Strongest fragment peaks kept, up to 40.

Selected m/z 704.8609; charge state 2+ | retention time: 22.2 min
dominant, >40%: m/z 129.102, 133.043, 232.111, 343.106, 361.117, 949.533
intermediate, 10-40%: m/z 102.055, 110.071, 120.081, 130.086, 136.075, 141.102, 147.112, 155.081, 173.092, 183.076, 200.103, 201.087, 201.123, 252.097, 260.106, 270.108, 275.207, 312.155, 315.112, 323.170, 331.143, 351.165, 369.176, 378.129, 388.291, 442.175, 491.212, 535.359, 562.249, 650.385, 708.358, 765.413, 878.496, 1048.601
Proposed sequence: EAC[Carbamidomethyl]VAIDDFLKK
Posterior probability: 0.99
PTMs: carbamidomethylation on C3
Formula: C62H101N15O20S
Mass error: +0.3 ppm
Bond coverage: 10 of 11
Protein's organism: Acetivibrio thermocellus
Precursor neutral mass: 1407.707 Da
Residues the ladder does not order: E1-A2
Assignments: 102.06 [a1] | 120.08 [F immonium] | 129.10 [y1-H2O] | 130.09 [y1-NH3] | 133.04 [C(cam) immonium] | 147.11 [y1] | 173.09 [a2] | 183.08 [b2-H2O] | 201.09 [b2] | 232.11 [internal C[Carbamidomethyl]V-CO] | 260.11 [internal C[Carbamidomethyl]V] | 275.21 [y2] | 331.14 [internal AC[Carbamidomethyl]V] | 343.11 [b3-H2O] | 361.12 [b3] | 378.13 [internal DDF] | 388.29 [y3] | 442.18 [b4-H2O] | 491.21 [internal IDDF] | 535.36 [y4] | 650.39 [y5] | 765.41 [y6] | 878.50 [y7] | 949.53 [y8] | 1048.60 [y9]

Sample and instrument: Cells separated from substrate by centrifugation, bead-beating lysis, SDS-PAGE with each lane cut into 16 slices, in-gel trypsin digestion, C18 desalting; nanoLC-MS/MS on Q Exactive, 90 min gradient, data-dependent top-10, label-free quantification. Sample conditions: organism: SEM1b microbial consortium (Ruminiclostridium thermocellum, Coprothermobacter proteolyticus, Methanothermobacter thermautotrophicus and others); material: cells from culture; medium: spruce cellulose medium; time: 18 h. Protein digestion was performed with trypsin. Setup: Q Exactive, HCD.